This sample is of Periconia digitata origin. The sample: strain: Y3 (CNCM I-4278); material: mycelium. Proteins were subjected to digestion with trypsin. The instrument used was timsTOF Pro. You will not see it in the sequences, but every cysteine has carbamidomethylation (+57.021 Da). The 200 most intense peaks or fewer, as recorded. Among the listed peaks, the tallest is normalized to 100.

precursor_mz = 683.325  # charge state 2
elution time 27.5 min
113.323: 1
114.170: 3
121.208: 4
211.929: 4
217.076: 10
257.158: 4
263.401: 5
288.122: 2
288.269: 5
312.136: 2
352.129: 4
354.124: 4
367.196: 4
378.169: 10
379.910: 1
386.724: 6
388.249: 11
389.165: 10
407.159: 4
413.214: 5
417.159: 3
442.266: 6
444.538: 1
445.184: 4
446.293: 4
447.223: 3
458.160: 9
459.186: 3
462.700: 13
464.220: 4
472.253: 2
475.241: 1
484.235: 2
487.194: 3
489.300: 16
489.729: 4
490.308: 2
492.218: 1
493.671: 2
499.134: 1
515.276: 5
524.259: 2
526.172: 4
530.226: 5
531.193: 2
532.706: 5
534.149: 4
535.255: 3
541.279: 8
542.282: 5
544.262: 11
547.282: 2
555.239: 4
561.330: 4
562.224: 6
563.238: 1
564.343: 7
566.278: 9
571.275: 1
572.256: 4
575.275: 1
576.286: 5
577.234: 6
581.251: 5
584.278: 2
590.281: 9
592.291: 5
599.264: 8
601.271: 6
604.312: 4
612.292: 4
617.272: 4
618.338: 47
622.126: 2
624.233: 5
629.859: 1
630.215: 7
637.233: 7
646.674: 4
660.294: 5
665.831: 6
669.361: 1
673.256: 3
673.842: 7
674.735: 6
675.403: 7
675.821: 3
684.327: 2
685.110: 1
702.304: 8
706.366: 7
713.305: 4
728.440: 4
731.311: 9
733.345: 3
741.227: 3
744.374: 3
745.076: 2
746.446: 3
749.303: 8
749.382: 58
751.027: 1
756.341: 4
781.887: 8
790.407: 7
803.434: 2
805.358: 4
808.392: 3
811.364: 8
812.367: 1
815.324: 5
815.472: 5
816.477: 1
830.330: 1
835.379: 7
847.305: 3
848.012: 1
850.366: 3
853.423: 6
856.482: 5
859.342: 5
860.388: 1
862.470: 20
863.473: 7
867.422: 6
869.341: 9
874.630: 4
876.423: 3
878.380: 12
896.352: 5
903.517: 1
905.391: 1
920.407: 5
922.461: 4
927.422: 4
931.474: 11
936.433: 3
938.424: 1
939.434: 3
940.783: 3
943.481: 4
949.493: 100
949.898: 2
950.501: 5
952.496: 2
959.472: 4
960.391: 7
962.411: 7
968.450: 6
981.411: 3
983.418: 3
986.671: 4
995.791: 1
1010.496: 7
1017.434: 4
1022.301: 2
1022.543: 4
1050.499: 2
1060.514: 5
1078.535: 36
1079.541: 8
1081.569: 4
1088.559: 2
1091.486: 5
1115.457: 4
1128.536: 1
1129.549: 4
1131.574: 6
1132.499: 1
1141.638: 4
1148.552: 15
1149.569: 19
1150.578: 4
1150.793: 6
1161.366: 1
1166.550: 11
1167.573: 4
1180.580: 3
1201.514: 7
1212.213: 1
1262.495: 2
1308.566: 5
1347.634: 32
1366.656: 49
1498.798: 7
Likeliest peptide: SEAESLMETIQK (confidence 99%)
Molecular formula: C56H96N14O23S
Matched intensity: 37%
Taxon: Periconia digitata
Neutral mass: 1364.635 Da
Marked peaks:
- b2, 217.076
- y2-H2O, 257.158
- b3, 288.122
- y3, 388.249
- a4, 389.165
- b4, 417.159
- y8^2+, 475.241
- y4, 489.300
- y4 iso1, 490.308
- y10-H2O^2+, 566.278
- b6-H2O, 599.264
- b6, 617.272
- y5, 618.338
- y6, 749.382
- b8-H2O, 859.342
- y7, 862.470
- y7 iso1, 863.473
- y8-H2O, 931.474
- y8, 949.493
- y8 iso1, 950.501
- b9-H2O, 960.391
- y9-H2O, 1060.514
- y9, 1078.535
- y9 iso1, 1079.541
- b10, 1091.486
- y10-H2O, 1131.574
- y10, 1149.569
- y10 iso1, 1150.578
- b11-H2O, 1201.514